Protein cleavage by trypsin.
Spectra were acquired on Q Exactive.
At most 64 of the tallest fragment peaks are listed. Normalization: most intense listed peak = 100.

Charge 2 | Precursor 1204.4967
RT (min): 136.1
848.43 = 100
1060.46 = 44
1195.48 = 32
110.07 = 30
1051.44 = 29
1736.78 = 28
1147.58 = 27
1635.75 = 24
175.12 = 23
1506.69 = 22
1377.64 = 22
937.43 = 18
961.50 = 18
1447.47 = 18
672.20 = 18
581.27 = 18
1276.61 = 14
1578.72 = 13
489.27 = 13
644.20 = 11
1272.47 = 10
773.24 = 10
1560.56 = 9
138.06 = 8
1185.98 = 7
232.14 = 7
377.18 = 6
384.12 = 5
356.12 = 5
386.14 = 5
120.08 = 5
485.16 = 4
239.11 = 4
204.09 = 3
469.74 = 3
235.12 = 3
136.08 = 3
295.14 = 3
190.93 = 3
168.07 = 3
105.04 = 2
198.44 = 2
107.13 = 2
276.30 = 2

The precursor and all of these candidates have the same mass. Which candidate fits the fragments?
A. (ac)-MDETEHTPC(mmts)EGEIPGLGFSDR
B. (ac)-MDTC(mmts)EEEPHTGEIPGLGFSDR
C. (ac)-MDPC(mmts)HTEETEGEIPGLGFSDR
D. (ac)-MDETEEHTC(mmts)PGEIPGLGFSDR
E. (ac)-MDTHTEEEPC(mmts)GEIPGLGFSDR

C, which is (ac)-MDPC(mmts)HTEETEGEIPGLGFSDR. Matched b and y ions stand at 10 for A, 9 for B, 18 for C, 9 for D and 9 for E.

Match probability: 0.99
Peak assignments: 175.12 (y1), 377.18 (y3), 581.27 (y5), 848.43 (y8), 961.50 (y9), 1147.58 (y11), 1276.61 (y12), 1377.64 (y13), 1506.69 (y14), 1635.75 (y15), 1736.78 (y16), 937.43 (y17^2+), 1060.46 (y19^2+), 386.14 (b3), 672.20 (b5), 773.24 (b6), 1447.47 (b12), 1560.56 (b13), 1051.44 (y19-H2O^2+), 644.20 (a5), 1195.48 (parent-H2O^2+), 239.11 (internal HT), 384.12 (internal PC(mmts)H), 110.07 (H immonium), 120.08 (F immonium)